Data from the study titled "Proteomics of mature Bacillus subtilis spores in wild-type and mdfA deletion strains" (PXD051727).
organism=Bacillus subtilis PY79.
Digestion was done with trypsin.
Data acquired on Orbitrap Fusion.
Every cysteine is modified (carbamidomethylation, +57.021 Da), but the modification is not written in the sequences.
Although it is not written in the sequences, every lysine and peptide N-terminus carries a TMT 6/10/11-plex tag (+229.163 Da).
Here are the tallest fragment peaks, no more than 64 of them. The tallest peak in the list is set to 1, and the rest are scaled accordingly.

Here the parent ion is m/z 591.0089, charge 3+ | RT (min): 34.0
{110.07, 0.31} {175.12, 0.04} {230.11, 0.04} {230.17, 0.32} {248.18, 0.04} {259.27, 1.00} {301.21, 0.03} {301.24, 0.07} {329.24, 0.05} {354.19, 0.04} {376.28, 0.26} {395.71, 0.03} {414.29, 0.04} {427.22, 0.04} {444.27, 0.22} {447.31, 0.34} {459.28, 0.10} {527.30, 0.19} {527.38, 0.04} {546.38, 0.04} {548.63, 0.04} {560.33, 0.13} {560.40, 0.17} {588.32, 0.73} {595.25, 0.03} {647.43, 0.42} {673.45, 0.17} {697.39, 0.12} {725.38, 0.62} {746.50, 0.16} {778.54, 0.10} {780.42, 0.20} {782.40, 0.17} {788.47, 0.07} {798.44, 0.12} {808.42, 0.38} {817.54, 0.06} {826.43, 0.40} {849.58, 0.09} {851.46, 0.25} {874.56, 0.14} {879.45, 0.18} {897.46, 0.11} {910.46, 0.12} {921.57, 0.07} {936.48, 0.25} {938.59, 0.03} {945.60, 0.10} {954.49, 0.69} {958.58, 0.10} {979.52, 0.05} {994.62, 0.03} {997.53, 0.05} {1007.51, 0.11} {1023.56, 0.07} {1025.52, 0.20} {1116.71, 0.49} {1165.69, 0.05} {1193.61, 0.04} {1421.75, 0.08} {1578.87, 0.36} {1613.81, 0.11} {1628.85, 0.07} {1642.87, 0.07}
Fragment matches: 110.07 Imm-H; 230.11 int. TAG; 230.17 cleaved tag; 301.21 b1; 354.19 b5-H2O++; 376.28 y1; 447.31 y2; 459.28 b3; 560.33 a4; 560.40 y3; 588.32 b4; 647.43 y4; 697.39 a5; 725.38 b5; 746.50 y5; 798.44 a6; 808.42 b6-H2O; 817.54 y6; 826.43 b6; 874.56 y7; 879.45 b7-H2O; 897.46 b7; 936.48 b8-H2O; 945.60 y8; 954.49 b8; 997.53 a9; 1007.51 b9-H2O; 1025.52 b9; 1165.69 y10-H2O; 1193.61 b11-H2O
Shortlist:
1. AGTEHTAGAVSLAK, probability 99%
Modifications: only the fixed ones
Elemental formula: C71[13C]8H133N19[15N]2O24
Theoretical neutral mass: 1770.0041 Da
Share of listed intensity explained: 59%
Cleavages seen: 12 of 13
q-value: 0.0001
Protein match: Putative cysteine desulfurase IscS 2 (iscS2, O34874)
Taxon: Bacillus subtilis
Order taken from the database: G2-T3